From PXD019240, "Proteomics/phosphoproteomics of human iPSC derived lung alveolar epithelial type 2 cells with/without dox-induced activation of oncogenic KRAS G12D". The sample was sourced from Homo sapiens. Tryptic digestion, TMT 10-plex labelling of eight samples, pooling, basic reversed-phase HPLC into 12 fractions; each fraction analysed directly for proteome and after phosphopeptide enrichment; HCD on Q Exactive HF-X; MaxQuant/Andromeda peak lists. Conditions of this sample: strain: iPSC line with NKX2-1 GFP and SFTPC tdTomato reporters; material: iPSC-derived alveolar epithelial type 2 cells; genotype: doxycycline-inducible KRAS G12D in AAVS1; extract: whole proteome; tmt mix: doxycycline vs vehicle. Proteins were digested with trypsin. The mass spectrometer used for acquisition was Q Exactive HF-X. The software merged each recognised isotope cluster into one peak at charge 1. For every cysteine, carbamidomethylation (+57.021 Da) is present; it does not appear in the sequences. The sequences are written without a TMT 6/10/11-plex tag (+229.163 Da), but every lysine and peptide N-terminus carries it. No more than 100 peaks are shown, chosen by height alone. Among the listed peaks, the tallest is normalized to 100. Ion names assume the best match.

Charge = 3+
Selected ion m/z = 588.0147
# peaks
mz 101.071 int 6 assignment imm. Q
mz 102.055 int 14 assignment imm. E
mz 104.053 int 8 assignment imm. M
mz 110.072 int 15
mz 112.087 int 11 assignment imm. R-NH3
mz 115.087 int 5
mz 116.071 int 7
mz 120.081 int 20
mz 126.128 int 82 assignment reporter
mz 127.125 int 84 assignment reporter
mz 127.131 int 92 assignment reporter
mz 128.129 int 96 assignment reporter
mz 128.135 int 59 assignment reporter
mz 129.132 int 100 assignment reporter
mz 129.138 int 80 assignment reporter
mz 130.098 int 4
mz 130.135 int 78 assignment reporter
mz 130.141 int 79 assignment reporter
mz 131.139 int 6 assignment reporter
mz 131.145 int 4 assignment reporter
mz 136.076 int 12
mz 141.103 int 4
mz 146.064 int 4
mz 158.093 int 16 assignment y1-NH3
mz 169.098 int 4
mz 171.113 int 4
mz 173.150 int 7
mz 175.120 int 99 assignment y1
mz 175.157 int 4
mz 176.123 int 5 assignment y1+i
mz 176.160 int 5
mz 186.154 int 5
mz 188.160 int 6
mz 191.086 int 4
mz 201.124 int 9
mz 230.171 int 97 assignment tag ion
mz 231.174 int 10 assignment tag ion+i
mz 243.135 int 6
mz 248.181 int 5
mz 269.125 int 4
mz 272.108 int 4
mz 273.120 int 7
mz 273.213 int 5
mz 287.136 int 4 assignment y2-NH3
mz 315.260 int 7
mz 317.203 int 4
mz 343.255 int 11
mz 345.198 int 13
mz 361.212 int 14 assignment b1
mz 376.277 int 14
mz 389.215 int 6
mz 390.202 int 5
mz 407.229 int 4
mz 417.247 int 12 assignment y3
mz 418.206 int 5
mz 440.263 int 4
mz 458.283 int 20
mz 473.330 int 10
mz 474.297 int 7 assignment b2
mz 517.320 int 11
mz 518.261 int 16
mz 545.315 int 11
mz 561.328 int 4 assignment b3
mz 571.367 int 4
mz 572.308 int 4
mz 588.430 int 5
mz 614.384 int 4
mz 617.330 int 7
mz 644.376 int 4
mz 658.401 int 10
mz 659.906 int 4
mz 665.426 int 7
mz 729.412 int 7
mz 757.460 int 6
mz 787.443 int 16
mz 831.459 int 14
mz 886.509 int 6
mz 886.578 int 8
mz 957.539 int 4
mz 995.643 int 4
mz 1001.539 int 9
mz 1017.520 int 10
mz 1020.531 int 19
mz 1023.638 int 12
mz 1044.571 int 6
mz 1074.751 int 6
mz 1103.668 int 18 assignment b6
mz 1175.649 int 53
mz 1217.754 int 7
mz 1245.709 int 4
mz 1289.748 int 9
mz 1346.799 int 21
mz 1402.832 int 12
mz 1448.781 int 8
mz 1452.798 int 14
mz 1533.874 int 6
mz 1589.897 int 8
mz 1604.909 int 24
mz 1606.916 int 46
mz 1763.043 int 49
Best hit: MISGQKLEIER - very high, 99%
Modifications: only the fixed ones
Molecular formula: C71[13C]8H138N18[15N]2O22S
Calculated mass: 1761.0224 Da
Precursor mass error: -0.1 ppm
Explained intensity: 60%
Species: Homo sapiens